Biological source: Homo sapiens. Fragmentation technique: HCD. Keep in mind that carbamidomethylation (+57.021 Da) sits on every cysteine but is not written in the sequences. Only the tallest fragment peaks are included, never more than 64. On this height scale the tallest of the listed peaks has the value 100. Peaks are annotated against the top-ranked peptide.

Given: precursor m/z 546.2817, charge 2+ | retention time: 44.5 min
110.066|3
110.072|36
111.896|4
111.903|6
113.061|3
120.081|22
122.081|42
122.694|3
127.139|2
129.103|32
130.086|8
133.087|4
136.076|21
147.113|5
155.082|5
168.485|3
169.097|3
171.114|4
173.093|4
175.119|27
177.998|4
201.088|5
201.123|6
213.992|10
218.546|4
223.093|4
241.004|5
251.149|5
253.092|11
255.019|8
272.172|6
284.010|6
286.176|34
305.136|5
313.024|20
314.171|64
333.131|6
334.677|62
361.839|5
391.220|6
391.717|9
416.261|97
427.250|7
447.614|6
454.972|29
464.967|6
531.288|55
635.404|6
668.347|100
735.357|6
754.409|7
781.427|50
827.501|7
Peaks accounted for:
m/z 110.072: immonium H
m/z 120.081: immonium F
m/z 136.076: immonium Y
m/z 175.119: y1
m/z 251.149: int(IH)
m/z 253.092: int(HN(+0.98))
m/z 334.677: y5^2+
m/z 391.220: y6^2+
m/z 416.261: y3
m/z 531.288: y4
m/z 668.347: y5
m/z 781.427: y6
Interpretation: YFIHN(+0.98)IQR
Match confidence: 0.85
Could also be: something unlisted (prob. 0.15)
Calculated mass: 1090.5560 Da
Mass error: -6.5 ppm
Matched intensity: 55%
Backbone bonds with an ion: 5 of 7
Measured neutral mass: 1090.549 Da
Order not fixed by the main ion series: Y1-F2, I6-Q7